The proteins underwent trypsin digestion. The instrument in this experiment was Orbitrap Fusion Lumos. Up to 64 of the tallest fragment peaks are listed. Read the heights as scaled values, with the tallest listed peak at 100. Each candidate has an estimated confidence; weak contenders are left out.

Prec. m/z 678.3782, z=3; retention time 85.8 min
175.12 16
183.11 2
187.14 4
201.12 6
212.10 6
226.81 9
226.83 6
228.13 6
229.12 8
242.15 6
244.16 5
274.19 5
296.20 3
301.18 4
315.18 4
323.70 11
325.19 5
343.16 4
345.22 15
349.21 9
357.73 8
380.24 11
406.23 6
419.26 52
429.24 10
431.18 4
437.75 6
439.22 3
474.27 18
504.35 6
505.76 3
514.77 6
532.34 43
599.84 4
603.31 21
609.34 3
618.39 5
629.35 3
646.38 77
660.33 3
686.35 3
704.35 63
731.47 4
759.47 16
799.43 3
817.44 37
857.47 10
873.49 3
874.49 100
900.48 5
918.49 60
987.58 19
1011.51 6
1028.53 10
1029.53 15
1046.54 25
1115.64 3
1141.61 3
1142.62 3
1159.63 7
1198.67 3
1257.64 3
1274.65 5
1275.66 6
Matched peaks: y1 = 175.12; y2 = 274.19; y3 = 345.22; y4 = 474.27; y5 = 603.31; y6 = 704.35; y7 = 817.44; y8 = 918.49; y9 = 1046.54; y10 = 1159.63; y11 = 1274.65; b1 = 419.26; b2 = 532.34; b3 = 646.38; b4 = 759.47; b5 = 874.49; b6 = 987.58; b7 = 1115.64; y6-H2O = 686.35; y7-H2O = 799.43; y8-H2O = 900.48; y9-H2O = 1028.53; y9-NH3 = 1029.53; y9-H2O++ = 514.77; y10-H2O = 1141.61; y11-NH3 = 1257.64; b3-NH3 = 629.35; b5-NH3 = 857.47; b8-H2O = 1198.67; a2 = 504.35; a3 = 618.39; a4 = 731.47; internal LD-CO = 201.12; internal LN = 228.13; internal LD = 229.12; internal LQ = 242.15; internal NLD = 343.16; internal TEEA = 431.18; y10-H2O 13C = 1142.62; y11 13C = 1275.66
Shortlist:
1) [+304.2071]-NLNLDLQTLTEEAVR (high, 99%)
PTMs: a TMTpro tag on the N-terminus; Chemical formula: C81[13C]7H150N22[15N]2O30; Calculated mass: 2032.1125 Da; Error: +0.1 ppm; Intensity explained: 84%; Cleavages seen: 14 of 14; Precursor neutral mass: 2032.113 Da